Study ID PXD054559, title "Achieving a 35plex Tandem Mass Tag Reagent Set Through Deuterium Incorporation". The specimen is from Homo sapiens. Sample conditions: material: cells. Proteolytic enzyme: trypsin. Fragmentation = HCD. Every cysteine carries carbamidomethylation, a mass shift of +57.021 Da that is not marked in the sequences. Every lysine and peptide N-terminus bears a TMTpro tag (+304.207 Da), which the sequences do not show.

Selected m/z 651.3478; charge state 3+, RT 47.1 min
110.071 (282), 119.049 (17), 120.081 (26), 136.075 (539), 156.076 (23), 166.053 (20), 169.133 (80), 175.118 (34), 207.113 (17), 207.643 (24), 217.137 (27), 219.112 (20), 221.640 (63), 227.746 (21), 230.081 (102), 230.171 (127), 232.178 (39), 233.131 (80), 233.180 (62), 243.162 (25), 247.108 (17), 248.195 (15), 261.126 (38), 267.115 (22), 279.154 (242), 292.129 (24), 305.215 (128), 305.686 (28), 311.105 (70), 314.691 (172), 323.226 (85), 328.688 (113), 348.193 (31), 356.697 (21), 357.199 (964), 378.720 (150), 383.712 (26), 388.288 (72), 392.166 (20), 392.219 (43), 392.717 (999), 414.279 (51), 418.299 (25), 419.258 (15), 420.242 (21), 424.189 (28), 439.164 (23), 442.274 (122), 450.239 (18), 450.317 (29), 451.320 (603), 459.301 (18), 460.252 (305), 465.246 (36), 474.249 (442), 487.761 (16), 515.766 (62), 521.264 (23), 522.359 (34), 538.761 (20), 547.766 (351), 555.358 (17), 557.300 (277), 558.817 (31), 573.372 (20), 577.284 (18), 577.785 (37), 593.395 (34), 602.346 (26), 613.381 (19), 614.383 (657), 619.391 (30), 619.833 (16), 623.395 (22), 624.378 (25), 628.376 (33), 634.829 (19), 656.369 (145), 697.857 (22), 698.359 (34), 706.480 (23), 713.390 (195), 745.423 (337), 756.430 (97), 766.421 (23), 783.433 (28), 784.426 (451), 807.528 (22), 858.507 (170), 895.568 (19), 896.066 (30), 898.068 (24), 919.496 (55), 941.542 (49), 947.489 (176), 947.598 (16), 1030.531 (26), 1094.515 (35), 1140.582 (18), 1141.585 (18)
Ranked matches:
* HDVGAYM(ox)LMYK (0.99)
Error: +1.2 ppm
Bonds covered: 10 of 10
Taxon: Homo sapiens
Observed mass: 1951.022 Da
Fragment assignments: immonium H = 110.07, immonium Y = 136.08, b1^2 = 221.64, int. M(ox)L-28 = 233.13, int. M(ox)L = 261.13, b2^2 = 279.15, int. GAY = 292.13, cleaved tag = 305.22, int. YM(ox) = 311.11, b3^2 = 328.69, b4-18^2 = 348.19, b4^2 = 357.20, b5-18^2 = 383.71, int. M(ox)LM = 392.17, b5^2 = 392.72, a1 = 414.28, int. YM(ox)L = 424.19, int. GAYM(ox) = 439.16, b1 = 442.27, y1 = 451.32, b6-18^2 = 465.25, b6^2 = 474.25, b7-18^2 = 538.76, b7^2 = 547.77, b2 = 557.30, y2 = 614.38, a3 = 628.38, b3 = 656.37, b4 = 713.39, y3 = 745.42, a5 = 756.43, b5-18 = 766.42, b5 = 784.43, y4 = 858.51, a6 = 919.50, y5-64 = 941.54, b6 = 947.49, b7-64 = 1030.53